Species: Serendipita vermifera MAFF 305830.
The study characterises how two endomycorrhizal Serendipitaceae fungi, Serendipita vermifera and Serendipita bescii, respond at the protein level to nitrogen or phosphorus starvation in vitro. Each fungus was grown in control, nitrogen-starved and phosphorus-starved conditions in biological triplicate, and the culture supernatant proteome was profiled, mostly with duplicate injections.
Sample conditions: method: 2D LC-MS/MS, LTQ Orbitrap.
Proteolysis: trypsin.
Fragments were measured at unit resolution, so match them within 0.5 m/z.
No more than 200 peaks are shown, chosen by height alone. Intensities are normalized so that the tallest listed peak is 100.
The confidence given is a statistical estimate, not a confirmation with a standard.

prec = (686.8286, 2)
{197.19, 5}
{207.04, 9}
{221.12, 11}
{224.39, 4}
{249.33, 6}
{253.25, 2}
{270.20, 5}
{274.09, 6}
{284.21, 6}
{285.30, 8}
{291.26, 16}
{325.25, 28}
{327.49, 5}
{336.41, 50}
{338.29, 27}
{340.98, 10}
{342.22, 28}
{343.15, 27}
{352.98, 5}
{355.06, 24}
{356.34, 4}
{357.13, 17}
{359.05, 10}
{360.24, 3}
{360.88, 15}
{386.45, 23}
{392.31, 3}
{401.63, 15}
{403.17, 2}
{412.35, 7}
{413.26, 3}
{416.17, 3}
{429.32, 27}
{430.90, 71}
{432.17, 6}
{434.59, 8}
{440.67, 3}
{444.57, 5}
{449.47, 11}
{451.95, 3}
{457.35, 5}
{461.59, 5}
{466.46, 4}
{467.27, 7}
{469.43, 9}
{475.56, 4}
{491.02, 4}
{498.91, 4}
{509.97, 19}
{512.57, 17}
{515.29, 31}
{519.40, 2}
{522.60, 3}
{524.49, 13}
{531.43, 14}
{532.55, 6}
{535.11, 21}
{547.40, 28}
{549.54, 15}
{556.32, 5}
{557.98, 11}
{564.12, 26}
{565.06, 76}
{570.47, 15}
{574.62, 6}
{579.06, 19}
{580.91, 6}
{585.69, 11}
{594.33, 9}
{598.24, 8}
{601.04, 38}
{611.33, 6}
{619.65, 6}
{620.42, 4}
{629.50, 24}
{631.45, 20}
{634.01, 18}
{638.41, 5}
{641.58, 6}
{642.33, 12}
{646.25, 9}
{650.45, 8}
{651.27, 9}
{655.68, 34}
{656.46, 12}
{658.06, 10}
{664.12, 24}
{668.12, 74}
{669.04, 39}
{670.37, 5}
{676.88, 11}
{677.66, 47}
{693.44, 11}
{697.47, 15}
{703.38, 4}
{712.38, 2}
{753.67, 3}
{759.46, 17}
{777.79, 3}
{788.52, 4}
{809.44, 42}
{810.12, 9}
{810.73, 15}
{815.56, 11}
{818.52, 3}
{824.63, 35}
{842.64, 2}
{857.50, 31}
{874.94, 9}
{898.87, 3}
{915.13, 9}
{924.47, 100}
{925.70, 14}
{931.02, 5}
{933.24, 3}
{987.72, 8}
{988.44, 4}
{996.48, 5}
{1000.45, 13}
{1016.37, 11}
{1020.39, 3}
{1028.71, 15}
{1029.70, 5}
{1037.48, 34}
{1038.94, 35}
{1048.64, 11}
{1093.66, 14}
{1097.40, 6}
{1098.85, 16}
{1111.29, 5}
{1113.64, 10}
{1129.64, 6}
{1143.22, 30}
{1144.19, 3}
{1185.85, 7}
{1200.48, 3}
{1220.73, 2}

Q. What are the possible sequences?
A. TAYIDPYYRPN
Confidence in the match: high
Also possible: n/a

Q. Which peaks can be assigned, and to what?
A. b3 = 336.41, y3 = 386.45, b4 = 449.47, y4 = 549.54, y9^2 = 601.04, precursor-H2O^2 = 677.66, y5 = 712.38, y6 = 809.44, b7 = 824.63, y7 = 924.47, y8 = 1037.48, y9 = 1200.48

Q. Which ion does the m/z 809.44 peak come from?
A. m/z 809.44 = y6; the last 6 residues (PYYRPN), charge 1+.

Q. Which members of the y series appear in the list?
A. y3, y4, y5, y6, y7, y8 and y9.

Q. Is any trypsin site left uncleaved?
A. None present.